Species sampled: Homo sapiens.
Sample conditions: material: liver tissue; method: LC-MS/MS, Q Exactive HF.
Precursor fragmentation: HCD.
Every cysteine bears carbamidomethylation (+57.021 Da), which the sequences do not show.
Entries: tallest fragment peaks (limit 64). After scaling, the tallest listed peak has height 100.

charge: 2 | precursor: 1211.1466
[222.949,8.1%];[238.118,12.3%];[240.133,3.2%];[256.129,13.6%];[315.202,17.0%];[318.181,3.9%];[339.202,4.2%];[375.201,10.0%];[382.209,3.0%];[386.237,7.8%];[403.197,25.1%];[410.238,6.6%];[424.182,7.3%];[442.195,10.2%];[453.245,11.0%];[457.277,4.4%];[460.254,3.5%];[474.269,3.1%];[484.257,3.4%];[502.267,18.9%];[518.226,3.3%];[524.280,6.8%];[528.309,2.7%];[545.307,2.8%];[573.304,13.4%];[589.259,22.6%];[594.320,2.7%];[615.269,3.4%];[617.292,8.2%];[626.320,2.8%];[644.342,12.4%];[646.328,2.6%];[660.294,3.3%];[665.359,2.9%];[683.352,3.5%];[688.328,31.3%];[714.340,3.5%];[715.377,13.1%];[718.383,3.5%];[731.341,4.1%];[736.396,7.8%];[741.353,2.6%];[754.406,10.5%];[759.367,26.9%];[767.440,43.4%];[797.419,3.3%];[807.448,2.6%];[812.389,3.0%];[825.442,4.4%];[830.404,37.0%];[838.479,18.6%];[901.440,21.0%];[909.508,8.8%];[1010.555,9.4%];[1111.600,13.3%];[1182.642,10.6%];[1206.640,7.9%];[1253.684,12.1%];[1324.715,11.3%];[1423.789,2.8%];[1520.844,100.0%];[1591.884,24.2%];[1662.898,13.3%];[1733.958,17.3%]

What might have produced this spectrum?
* ADPSAFVAAAPVAAATTAAPAAAAAPAK | 99%

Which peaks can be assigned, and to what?
240.133 = internal-AAP | 256.129 = a3 | 315.202 = y3 | 318.181 = internal-AFV | 339.202 = internal-AAPV | 382.209 = internal-PAAAA | 386.237 = y4 | 403.197 = internal-PSAF | 410.238 = internal-PVAAA | 424.182 = b5-H2O | 442.195 = b5 | 453.245 = internal-PAAAAA | 457.277 = y5 | 502.267 = internal-PSAFV | 528.309 = y6 | 573.304 = internal-PSAFVA | 589.259 = b6 | 688.328 = b7 | 741.353 = b8-H2O | 759.367 = b8 | 767.440 = y9 | 812.389 = b9-H2O | 830.404 = b9 | 838.479 = y10 | 901.440 = b10 | 909.508 = y11 | 1010.555 = y12 | 1111.600 = y13 | 1182.642 = y14 | 1253.684 = y15 | 1324.715 = y16 | 1423.789 = y17 | 1520.844 = y18 | 1591.884 = y19 | 1662.898 = y20 | 1733.958 = y21

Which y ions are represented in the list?
y3, y4, y5, y6, y9, y10, y11, y12, y13, y14, y15, y16, y17, y18, y19, y20 and y21.

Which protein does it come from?
Large ribosomal subunit protein uL10 (RPLP0, P05388), residues 270 to 297.

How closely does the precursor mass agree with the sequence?
Calculated m/z: 1211.1423; error: +3.6 ppm.

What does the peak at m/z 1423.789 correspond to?
m/z 1423.789 corresponds to y17, i.e. the last 17 residues (VAAATTAAPAAAAAPAK), charge 1+.